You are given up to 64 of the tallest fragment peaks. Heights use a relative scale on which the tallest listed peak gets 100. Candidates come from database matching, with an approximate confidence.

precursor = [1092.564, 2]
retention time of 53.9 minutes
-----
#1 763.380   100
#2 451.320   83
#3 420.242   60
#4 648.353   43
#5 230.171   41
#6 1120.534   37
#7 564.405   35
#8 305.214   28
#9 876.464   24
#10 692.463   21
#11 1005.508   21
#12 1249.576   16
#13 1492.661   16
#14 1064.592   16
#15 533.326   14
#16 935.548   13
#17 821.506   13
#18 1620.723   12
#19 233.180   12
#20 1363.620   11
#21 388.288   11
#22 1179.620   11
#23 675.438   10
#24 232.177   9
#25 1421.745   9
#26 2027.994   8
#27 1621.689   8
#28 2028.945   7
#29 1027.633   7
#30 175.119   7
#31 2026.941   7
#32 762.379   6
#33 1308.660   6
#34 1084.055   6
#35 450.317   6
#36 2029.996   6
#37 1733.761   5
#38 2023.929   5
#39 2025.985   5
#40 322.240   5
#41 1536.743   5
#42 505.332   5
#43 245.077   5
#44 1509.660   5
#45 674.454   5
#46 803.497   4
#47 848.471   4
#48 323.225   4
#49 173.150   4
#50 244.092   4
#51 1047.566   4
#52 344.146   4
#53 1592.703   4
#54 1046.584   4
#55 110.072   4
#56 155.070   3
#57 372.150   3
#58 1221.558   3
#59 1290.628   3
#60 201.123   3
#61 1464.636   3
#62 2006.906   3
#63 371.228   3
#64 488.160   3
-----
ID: [TMTpro]-DLDDIEDENEQLK[TMTpro]
Estimated confidence: very high
Formula: C80[13C]14H152N18[15N]4O36
Theoretical neutral mass: 2183.1091 Da
Backbone bonds with an ion: 12 of 12
From protein: PRKC apoptosis WT1 regulator protein (PAWR, Q96IZ0)
Location: 313-325
Precursor neutral mass: 2183.113 Da
Assigned peaks:
mz,ion
763.38,b4+
451.32,y1+
420.24,b1+
648.35,b3+
1120.53,b7+
564.41,y2+
305.21,intact tag
876.46,b5+
692.46,y3+
1005.51,b6+
1249.58,b8+
1492.66,b10+
1064.59,y6+
533.33,b2+
935.55,y5+
821.51,y4+
1620.72,b11+
1363.62,b9+
1179.62,y7+
675.44,y3-NH3+
1421.75,y9+
1308.66,y8+
1084.06,prec-NH3++
505.33,a2+
245.08,int. ED
674.45,y3-H2O+
803.50,y4-H2O+
848.47,a5+
244.09,int. EN
1047.57,y6-NH3+
344.15,int. LDD
1046.58,y6-H2O+
372.15,int. NEQ
488.16,int. EDEN

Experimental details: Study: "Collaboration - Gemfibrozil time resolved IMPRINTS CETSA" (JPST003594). The biological material was derived from Homo sapiens. Recorded for this sample: strain: PC3; fraction: 18. The digest was prepared with trypsin. Instrument and fragmentation method: Q Exactive, HCD.